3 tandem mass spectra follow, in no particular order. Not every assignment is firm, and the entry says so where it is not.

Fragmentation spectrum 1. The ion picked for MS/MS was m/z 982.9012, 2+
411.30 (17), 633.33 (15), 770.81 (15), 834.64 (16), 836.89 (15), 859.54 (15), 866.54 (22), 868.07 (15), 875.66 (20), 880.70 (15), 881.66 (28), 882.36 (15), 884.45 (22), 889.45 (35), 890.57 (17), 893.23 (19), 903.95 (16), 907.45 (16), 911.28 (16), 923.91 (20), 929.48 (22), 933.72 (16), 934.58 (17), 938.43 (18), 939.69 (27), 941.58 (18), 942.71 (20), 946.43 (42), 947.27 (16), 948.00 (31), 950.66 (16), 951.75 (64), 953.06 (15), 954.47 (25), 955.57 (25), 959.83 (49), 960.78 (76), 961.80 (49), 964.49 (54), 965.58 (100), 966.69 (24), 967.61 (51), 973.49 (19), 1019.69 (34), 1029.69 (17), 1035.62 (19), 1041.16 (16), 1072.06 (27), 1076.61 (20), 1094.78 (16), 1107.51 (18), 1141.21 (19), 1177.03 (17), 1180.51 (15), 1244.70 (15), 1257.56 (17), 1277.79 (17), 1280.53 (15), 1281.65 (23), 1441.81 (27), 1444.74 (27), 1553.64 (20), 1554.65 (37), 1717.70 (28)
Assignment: EFPFYGDYGSN(+0.98)YLYDN, 0.35; alternatively other, 0.65
What each peak is:
411.30,y3
889.45,y7
946.43,y8
1281.65,y11
1444.74,y12
1019.69,b8
1076.61,b9
1441.81,b12
1554.65,b13
1717.70,b14
929.48,y8-NH3
890.57,y7 isotope
947.27,y8 isotope

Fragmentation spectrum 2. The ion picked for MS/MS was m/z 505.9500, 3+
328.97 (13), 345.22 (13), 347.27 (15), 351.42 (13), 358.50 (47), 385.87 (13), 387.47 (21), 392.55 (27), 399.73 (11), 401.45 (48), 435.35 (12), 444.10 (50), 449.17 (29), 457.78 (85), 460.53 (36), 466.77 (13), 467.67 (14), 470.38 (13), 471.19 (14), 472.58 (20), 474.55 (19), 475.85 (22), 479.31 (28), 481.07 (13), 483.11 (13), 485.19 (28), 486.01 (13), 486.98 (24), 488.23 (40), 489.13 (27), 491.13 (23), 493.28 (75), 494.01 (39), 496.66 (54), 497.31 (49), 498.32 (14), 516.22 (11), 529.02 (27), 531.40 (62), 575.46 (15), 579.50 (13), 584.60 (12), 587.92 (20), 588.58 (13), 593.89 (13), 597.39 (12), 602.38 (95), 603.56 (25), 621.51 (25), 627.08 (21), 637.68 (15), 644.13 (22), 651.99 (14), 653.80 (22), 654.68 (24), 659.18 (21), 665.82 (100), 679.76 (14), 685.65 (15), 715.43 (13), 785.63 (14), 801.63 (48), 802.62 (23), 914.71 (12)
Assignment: LN(+0.98)TRTTILAATN(+0.98)PK, 0.95
What each peak is:
460.53,y4
531.40,y5
602.38,y6
715.43,y7
358.50,y7++
516.22,y10++
593.89,y11++
801.63,b7
401.45,b7++
914.71,b8
457.78,b8++
493.28,b9++
529.02,b10++
579.50,b11++
685.65,b13++
603.56,y6 isotope
802.62,b7 isotope

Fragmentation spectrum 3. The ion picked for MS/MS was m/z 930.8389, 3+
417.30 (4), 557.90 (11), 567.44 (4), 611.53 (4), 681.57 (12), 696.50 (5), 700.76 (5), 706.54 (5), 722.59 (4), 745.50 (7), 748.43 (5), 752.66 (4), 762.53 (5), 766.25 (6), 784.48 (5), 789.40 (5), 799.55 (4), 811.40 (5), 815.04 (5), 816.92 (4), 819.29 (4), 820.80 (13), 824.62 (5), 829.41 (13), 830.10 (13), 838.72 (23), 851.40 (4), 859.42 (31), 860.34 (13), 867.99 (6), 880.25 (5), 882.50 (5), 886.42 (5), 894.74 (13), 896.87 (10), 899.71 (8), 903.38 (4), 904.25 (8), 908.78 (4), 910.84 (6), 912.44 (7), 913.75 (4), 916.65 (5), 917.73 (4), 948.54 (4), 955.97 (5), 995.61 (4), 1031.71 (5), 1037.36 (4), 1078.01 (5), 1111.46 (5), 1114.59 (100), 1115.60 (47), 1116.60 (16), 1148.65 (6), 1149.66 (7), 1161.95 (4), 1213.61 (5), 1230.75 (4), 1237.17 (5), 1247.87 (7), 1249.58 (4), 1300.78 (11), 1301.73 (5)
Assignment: GGKPGLTIQAPQLEVSVPSANIEGLEGK with an M+1 precursor, 0.70; alternatively GGKPGLTIQAPQ(+0.98)LEVSVPSANIEGLEGK, 0.05; alternatively other, 0.25
What each peak is, taking the likeliest candidate:
859.42,y8
1114.59,y11
557.90,y11++
1213.61,y12
1300.78,y13
1148.65,b12
838.72,b17++
912.44,y9-H2O
829.41,b17-H2O++
860.34,y8 isotope
1115.60,y11 isotope
1301.73,y13 isotope

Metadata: The sample material stems from Homo sapiens. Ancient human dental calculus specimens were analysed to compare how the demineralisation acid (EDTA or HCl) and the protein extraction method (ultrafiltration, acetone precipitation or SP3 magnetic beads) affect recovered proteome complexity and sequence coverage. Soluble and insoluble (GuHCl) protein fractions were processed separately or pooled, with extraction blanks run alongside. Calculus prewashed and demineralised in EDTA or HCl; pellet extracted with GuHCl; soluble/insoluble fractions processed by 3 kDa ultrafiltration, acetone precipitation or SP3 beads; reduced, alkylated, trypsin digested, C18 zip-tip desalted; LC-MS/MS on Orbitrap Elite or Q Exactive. Digestion: trypsin. Fragment m/z values are accurate only to about 0.5.